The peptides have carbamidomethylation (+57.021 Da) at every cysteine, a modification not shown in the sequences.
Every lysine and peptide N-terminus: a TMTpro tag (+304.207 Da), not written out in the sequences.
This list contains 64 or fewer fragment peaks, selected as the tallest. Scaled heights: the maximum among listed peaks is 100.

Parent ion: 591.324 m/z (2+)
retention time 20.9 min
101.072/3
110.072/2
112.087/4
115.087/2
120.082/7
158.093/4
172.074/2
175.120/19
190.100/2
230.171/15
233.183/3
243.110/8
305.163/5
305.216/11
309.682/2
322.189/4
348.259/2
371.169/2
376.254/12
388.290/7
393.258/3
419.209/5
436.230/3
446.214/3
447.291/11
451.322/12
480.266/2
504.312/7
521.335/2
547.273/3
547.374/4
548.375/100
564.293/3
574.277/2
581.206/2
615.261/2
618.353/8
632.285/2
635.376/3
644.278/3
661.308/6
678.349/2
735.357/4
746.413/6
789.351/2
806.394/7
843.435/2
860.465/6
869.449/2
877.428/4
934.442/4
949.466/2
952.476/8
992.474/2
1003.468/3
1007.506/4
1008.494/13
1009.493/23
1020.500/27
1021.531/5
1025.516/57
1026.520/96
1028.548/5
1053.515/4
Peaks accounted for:
ion	m/z
y1 +R	175.120
y2 +F	322.189
y3 +N	436.230
y4 +Q	564.293
y6 +GN	735.357
y7 +A	806.394
b1 +A	376.254
b2 +A	447.291
b3 +G	504.312
b4 +N	618.353
b5 +Q	746.413
b6 +N	860.465
y1-NH3	158.093
y2-NH3	305.163
y3-NH3	419.209
y5-NH3	661.308
b6-NH3	843.435
a1	348.259
internal AGN	243.110
internal AGNQ	371.169
imm. Q	101.072
imm. R-NH3	112.087
imm. F	120.082
tag ion	305.216
Proposed peptide: AAGNQNFR
Match probability: 0.99
Share of listed intensity explained: 25% | Bonds covered: 7 of 7 | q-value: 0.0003 | Source protein: Mitochondrial import receptor subunit TOM34 (Tomm34, Q9CYG7) | Residues: 14-21 | Species: Mus musculus | Neutral mass: 1180.633 Da

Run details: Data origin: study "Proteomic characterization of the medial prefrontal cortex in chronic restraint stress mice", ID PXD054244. The specimen is from Mus musculus. Experimental condition: material: medial prefrontal cortex. Protein cleavage by trypsin. The data come from Orbitrap Fusion Lumos.